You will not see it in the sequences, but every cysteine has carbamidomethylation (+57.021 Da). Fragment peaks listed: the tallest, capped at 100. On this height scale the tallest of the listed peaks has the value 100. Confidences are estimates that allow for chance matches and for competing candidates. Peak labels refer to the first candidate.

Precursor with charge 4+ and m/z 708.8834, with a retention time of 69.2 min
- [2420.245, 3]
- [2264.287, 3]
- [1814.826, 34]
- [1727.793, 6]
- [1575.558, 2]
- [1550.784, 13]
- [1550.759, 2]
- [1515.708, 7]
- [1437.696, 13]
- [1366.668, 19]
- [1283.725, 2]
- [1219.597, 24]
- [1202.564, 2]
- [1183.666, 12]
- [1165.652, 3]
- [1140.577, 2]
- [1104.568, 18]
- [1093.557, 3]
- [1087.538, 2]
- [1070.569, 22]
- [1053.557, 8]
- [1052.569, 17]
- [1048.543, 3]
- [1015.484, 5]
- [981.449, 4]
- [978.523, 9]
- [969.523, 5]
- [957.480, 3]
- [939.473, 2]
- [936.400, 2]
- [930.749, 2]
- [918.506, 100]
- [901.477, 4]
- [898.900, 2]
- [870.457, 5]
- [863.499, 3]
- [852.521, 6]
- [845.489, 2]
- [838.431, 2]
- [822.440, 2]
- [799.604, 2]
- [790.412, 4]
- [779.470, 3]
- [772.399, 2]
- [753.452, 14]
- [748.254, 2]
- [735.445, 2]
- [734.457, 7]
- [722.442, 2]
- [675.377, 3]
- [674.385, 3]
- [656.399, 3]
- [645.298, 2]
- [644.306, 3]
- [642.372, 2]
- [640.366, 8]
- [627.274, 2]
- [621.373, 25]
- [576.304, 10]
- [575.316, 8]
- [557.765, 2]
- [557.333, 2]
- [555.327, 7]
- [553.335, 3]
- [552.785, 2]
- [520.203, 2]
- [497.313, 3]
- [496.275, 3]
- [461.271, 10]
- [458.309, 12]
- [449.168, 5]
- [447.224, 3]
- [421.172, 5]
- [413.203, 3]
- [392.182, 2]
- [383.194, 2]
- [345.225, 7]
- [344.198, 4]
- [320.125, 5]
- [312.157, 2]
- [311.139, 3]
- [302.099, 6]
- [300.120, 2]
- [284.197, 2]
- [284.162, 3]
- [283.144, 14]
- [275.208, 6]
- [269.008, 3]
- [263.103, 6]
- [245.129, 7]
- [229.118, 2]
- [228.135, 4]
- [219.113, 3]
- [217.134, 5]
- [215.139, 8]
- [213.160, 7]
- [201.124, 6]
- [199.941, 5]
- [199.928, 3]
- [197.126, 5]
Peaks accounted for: 275.208 is y2 +KK | 461.271 is y4 +GE | 575.316 is y5 +N | 674.385 is y6 +V | 918.506 is y8 +PF | 1104.568 is y10 +GE | 552.785 is y10++ | 1219.597 is y11 +D | 1366.668 is y12 +F | 1437.696 is y13 +A | 1550.784 is y14 +L | 215.139 is b2 +IT | 870.457 is b8 | 1070.569 is b10 +LS | 1183.666 is b11 +L | 901.477 is y8-NH3 | 1087.538 is y10-NH3 | 1202.564 is y11-NH3 | 197.126 is b2-H2O | 284.162 is b3-H2O | 413.203 is b4-H2O | 1052.569 is b10-H2O | 1053.557 is b10-NH3 | 1165.652 is b11-H2O | 201.124 is internal-LS | 213.160 is internal-LV | 217.134 is internal-PF-CO | 219.113 is internal-AF | 229.118 is internal-DL | 245.129 is internal-PF | 263.103 is internal-FD | 284.197 is internal-VLA | 302.099 is internal-DGE | 320.125 is internal-FDG | 344.198 is internal-PFV | 447.224 is internal-LAFD | 449.168 is internal-FDGE | 553.335 is internal-PVKDL | 640.366 is internal-PVKDLS | 644.306 is internal-PFVNGE
ID: ITSEPVKDLSLVLAFDGEPFVNGEKK [very high, 98%]
Molecular formula: C129H206N30O41 | Monoisotopic mass: 2831.4957 Da | Intensity explained: 58% | Bonds covered: 14 of 25

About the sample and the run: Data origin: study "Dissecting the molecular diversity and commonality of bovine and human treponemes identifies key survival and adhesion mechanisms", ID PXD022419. Recorded for this sample: organism: Treponema phagedenis; material: cell pellet. Proteolysis: trypsin. Acquisition was done on Q Exactive.